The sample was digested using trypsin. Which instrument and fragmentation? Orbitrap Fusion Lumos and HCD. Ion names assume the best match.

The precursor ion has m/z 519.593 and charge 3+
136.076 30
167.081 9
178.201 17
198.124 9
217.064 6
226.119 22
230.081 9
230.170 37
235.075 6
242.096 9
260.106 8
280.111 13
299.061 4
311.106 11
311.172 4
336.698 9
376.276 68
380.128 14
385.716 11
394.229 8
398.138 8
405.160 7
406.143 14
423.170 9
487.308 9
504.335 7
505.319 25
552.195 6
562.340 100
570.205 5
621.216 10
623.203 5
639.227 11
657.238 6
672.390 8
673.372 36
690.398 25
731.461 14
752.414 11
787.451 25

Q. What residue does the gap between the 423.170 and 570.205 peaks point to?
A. A residue mass of 147.035, that of methionine (M) with oxidation, matches the observed gap of 147.035.

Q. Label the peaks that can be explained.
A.
136.076  imm Y
198.124  int PQ-CO
217.064  int M[+15.9949]S-H2O
226.119  int PQ
230.170  cleaved tag
235.075  int M[+15.9949]S
242.096  b2-H2O
260.106  b2
311.106  int YM[+15.9949]
336.698  y4-H2O^2
376.276  y1
380.128  int YM[+15.9949]S-H2O
385.716  y5-NH3^2
394.229  y5^2
398.138  int YM[+15.9949]S
405.160  b3-H2O
406.143  b3-NH3
423.170  b3
487.308  y2-H2O
505.319  y2
552.195  b4-H2O
562.340  y3
570.205  b4
639.227  b5-H2O
657.238  b5
672.390  y4-H2O
673.372  y4-NH3
690.398  y4
787.451  y5

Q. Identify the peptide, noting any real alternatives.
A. QMYM[+15.9949]SLPQGEK[+229.1629]
Estimated confidence: 0.99
Competing matches: none close